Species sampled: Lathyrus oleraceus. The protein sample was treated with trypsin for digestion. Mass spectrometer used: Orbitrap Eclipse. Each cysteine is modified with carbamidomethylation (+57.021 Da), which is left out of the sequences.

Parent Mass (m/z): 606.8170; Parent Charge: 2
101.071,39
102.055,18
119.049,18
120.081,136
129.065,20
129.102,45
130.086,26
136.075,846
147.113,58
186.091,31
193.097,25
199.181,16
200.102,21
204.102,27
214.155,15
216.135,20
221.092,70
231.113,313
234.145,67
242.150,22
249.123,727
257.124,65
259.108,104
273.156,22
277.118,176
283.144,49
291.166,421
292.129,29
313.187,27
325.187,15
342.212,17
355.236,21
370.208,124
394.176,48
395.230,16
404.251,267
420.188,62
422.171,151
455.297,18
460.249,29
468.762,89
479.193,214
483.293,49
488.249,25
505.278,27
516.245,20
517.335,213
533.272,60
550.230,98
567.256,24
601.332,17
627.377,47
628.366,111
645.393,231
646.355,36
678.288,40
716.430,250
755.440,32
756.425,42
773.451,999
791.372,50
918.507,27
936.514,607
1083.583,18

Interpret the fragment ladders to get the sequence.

A neutral mass of 1211.619 Da follows from the precursor at m/z 606.8170 with charge 2+.

y series, read from the C-terminus, beginning at water plus a proton (19.018):
y1 147.113: +128.095 = K
y2 234.145: +87.032 = S
y3 291.166: +57.021 = G
y4 404.251: +113.085 = L/I
y5 517.335: +113.084 = L/I
y6 645.393: +128.058 = Q
y7 716.430: +71.037 = A
y8 773.451: +57.021 = G
y9 936.514: +163.063 = Y
y10 1083.583: +147.069 = F
Mass difference, last y ion to MH+: 129.04 = E

Matched peptide: EFYGAQLIGSK. Calculated mass: 1211.619 Da. The ladders do not distinguish L from I.

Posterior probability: 0.99
Assigned peaks: y8 (773.451), imm. Y (136.075), a2 (249.123), y9 (936.514), y3 (291.166), y4 (404.251), y7 (716.430), y6 (645.393), b4-H2O (479.193), y5 (517.335), b2 (277.118), b3-H2O (422.171), imm. F (120.081), internal GAQL (370.208), y6-NH3 (628.366), b2-H2O (259.108), b5-H2O (550.230), y9++ (468.762), internal YG (221.092), y2 (234.145), internal GAQ (257.124), internal YGAQ (420.188), y1 (147.113), b7-H2O (791.372), y6-H2O (627.377), y1-H2O (129.102), y8-NH3 (756.425), b6-H2O (678.288), imm. Q (101.071), y8-H2O (755.440), y9-NH3++ (460.249), internal YGA (292.129), y9-H2O (918.507), internal AQL (313.187), y1-NH3 (130.086), internal YG-CO (193.097), y3-H2O (273.156), internal QL (242.150), internal AQ (200.102), internal QLI (355.236), y2-H2O (216.135), internal GA (129.065), y10 (1083.583), a1 (102.055), internal QL-CO (214.155)